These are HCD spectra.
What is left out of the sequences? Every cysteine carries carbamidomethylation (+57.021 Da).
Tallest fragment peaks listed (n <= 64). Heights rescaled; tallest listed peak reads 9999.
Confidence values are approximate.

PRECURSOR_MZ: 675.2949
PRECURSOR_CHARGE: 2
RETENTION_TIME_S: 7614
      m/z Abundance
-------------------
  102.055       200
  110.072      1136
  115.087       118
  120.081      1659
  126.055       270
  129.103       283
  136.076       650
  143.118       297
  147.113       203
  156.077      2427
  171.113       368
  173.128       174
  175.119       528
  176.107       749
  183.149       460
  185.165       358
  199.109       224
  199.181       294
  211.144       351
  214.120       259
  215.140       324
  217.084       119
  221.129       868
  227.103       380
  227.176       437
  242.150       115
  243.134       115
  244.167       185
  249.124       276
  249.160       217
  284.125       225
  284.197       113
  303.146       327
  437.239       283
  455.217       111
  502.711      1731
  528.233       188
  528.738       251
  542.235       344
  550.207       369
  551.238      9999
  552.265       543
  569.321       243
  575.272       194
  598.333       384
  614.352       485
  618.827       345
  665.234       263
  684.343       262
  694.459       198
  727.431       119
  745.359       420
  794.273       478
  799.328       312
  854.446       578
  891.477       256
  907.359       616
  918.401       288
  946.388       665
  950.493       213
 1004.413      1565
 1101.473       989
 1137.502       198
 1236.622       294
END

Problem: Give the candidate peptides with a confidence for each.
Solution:
* FTPPLEDSCFH: 0.99

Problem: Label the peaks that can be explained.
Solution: 102.055: immonium E, 110.072: immonium H, 120.081: immonium F, 156.077: y1, 171.113: internal TP-CO, 183.149: internal PL-CO, 199.109: internal TP, 211.144: internal PL, 215.140: internal LE-CO, 221.129: a2, 243.134: internal LE, 249.124: b2, 303.146: y2, 437.239: internal PPLE, 455.217: internal PLED, 502.711: y8 2+, 542.235: y9-H2O 2+, 550.207: y4, 551.238: y9 2+, 552.265: internal PPLED, 665.234: y5, 794.273: y6, 907.359: y7, 1004.413: y8, 1101.473: y9

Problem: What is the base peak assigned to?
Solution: For m/z 551.238, the assignment is y9 2+: the last 9 residues (PPLEDSCFH), charge 2+.

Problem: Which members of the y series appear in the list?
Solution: y1, y2, y4, y5, y6, y7, y8 and y9.

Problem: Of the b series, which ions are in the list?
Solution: b2.

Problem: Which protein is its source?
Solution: Epoxide hydrolase 1 (EPHX1, P07099), residues 72 to 82.